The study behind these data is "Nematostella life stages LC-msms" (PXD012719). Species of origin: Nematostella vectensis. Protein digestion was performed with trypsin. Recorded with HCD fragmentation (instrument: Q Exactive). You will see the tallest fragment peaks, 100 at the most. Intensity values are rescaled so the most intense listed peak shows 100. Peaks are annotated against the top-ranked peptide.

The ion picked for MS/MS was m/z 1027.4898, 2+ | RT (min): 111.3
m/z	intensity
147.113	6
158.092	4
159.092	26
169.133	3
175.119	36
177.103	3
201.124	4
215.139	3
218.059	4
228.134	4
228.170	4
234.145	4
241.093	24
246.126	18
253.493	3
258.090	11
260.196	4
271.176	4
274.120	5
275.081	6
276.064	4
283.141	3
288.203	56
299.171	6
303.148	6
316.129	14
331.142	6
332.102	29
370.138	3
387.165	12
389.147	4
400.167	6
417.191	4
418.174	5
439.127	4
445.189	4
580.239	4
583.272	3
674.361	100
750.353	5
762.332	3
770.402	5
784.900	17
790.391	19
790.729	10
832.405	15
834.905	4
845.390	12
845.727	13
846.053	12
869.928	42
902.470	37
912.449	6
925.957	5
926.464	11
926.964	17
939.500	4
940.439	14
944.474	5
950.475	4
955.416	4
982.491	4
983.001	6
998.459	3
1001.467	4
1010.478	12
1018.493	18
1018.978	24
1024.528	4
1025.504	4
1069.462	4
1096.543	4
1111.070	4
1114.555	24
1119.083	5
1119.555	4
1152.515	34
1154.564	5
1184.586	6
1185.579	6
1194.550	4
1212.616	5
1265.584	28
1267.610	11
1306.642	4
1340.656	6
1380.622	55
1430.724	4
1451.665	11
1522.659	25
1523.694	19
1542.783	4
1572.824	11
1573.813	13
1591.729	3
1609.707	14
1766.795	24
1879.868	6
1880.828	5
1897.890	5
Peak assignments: 175.119 is y1 +R, 288.203 is y2 +L, 674.361 is y5 +AWE, 902.470 is y7 +ID, 1114.555 is y9 +PD, 869.928 is y14²⁺, 316.129 is b2 +WE, 387.165 is b3 +A, 940.439 is b7, 1152.515 is b9 +PD, 1265.584 is b10 +I, 1380.622 is b11 +D, 1451.665 is b12 +A, 1766.795 is b14 +WE, 1879.868 is b15 +L, 158.092 is y1-NH3, 271.176 is y2-NH3, 1096.543 is y9-H2O, 1340.656 is y11-NH3, 1018.493 is parent-H2O²⁺, 1018.978 is parent-NH3²⁺, 159.092 is imm. W
Peptide candidates:
  WEAYFSRPDIDAWELR (99%)
Theoretical neutral mass: 2052.9694 Da | Intensity explained: 51% | Backbone bonds with an ion: 9 of 15 | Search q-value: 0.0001 | Source protein: Cytochrome c oxidase subunit 5A, mitochondrial (NEMVEDRAFT_v1g175253, A7SX99)